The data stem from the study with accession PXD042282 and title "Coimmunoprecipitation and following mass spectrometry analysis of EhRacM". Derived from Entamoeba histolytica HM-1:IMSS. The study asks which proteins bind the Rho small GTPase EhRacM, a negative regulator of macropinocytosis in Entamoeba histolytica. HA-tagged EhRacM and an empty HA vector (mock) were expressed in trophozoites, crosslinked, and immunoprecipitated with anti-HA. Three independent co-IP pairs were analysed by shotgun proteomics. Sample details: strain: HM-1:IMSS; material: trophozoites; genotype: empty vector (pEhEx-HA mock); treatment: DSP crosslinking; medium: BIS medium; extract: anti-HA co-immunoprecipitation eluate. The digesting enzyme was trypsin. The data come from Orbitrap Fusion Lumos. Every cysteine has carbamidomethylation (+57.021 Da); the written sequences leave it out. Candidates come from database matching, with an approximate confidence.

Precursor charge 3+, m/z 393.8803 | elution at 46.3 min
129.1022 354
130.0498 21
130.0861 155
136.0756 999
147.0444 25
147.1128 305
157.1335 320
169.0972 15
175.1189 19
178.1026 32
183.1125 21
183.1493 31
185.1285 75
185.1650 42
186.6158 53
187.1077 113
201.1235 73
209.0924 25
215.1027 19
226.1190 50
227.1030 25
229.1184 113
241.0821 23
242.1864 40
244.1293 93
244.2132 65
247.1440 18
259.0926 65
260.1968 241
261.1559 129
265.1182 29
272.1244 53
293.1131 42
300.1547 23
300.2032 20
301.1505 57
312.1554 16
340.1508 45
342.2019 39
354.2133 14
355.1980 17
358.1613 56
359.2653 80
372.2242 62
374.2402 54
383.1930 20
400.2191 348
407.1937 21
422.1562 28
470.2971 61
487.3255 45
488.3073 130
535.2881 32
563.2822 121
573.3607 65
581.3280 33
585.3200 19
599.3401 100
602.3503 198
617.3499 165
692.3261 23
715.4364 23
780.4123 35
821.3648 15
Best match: KN(deam)GVYEEVLK (prob. 99%)
Chemical formula: C53H86N12O18
Error: +0.6 ppm
Cleavages seen: 8 of 9
Measured neutral mass: 1178.619 Da
Stretches of unproven order: K1-N2
Peak identities:
ion	m/z
y1-H2O	129.1022
y1-NH3	130.0861
imm. Y	136.0756
y1	147.1128
internal EV-CO	201.1235
b2-H2O	226.1190
b2-NH3	227.1030
internal EV	229.1184
internal EE-H2O	241.0821
y2-H2O	242.1864
b2	244.1293
internal EE	259.0926
y2	260.1968
internal YE-CO	265.1182
internal N(deam)GV	272.1244
internal YE	293.1131
b3	301.1505
internal EEV-H2O	340.1508
internal EVL	342.2019
internal EEV	358.1613
y3	359.2653
a4	372.2242
b4-NH3	383.1930
b4	400.2191
internal YEE	422.1562
y4-H2O	470.2971
y4	488.3073
a5	535.2881
b5	563.2822
y5-H2O	599.3401
y5	617.3499
b6	692.3261
y6	780.4123
b7	821.3648